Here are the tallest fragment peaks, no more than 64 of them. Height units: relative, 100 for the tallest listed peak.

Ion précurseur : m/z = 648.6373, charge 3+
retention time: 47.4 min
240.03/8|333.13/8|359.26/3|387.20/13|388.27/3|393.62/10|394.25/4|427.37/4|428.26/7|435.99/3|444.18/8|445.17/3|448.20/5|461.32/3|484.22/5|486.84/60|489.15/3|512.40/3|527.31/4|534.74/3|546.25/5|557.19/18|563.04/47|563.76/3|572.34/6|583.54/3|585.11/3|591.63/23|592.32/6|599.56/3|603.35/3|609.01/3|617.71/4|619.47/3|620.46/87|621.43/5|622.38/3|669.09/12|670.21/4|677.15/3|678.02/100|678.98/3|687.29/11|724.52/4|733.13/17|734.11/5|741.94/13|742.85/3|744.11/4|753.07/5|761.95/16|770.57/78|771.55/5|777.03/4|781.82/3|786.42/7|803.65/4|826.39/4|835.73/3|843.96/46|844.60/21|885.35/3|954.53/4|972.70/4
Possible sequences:
- EQFGQDGPISVHCSAGVGR: 0.99
Modifications: none
Calculated monoisotopic mass: 1942.8956 Da
Mass error: -2.8 ppm
Neutral mass: 1942.890 Da
Order taken from the database: E1-Q2, P8-V11, H12-C13, S14-R19
Identified fragments: 678.02 (y14 2+), 620.46 (y13 2+), 770.57 (y16 2+), 486.84 (y10 2+ or b9 2+), 563.04 (y17 3+), 843.96 (y17 2+), 591.63 (y12 2+), 557.19 (y17-H2O 3+), 733.13 (y15-H2O 2+), 387.20 (b3-H2O), 741.94 (y15 2+), 669.09 (y14-H2O 2+), 687.29 (b6-H2O), 393.62 (y8 2+), 444.18 (b4-H2O), 786.42 (y8), 546.25 (y6)

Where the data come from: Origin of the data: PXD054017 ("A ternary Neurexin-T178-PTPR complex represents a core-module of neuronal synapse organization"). The study covers Mus musculus and Rattus norvegicus. Recorded for this sample: material: brain membrane fraction; treatment: affinity purification with anti-PTPRS; method: Orbitrap Elite, CID top10. Cleaved with trypsin. Fragmentation = CID. Expect fragment mass errors of up to 0.5 m/z.